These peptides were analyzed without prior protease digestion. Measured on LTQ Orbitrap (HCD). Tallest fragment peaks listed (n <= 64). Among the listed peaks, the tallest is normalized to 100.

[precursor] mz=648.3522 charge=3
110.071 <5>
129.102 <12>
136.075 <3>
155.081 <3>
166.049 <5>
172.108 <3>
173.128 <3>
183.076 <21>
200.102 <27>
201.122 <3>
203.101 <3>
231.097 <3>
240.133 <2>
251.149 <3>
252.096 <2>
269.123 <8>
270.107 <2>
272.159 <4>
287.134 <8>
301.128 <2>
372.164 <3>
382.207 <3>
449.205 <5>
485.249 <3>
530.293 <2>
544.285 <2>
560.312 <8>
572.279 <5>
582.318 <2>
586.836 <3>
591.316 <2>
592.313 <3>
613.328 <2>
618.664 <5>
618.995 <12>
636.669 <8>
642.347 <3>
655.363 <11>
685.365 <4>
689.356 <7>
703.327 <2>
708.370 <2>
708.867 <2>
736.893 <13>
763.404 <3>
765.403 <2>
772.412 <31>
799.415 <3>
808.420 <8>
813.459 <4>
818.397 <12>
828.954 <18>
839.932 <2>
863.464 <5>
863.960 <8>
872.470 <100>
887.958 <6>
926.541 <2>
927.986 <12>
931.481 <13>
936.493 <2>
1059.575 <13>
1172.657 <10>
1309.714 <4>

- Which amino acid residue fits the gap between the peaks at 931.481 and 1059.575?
  The gap comes to 128.094. The residue that fits is lysine (K), residue mass 128.095.

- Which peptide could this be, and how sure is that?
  {"AQSIAYHLKIEEQREK": "99%"}

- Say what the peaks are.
  110.071: H immonium, 129.102: y(1)-H2O, 136.075: Y immonium, 172.108: a(2), 173.128: internal SI-CO, 183.076: b(2)-NH3, 200.102: b(2), 201.122: internal SI, 251.149: internal HL, 269.123: b(3)-H2O, 270.107: b(3)-NH3, 272.159: internal SIA, 287.134: b(3), 301.128: internal YH, 372.164: internal AYH, 382.207: b(4)-H2O, 485.249: internal IAYH, 530.293: y(8)²⁺, 560.312: y(4), 586.836: y(9)²⁺, 642.347: precursor-H2O³⁺, 655.363: y(10)²⁺, 689.356: y(5), 736.893: y(11)²⁺, 763.404: y(12)-H2O²⁺, 772.412: y(12)²⁺, 818.397: y(6), 828.954: y(13)²⁺, 863.464: y(14)-H2O²⁺, 863.960: y(14)-NH3²⁺, 872.470: y(14)²⁺, 927.986: y(15)-NH3²⁺, 931.481: y(7), 936.493: y(15)²⁺, 1059.575: y(8), 1172.657: y(9), 1309.714: y(10)

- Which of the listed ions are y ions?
  y4, y5, y6, y7, y8, y9, y10, y11, y12, y13, y14 and y15.

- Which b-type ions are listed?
  b2 and b3.

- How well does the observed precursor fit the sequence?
  The calculated value is m/z 648.3497, and the resulting error is +3.9 ppm.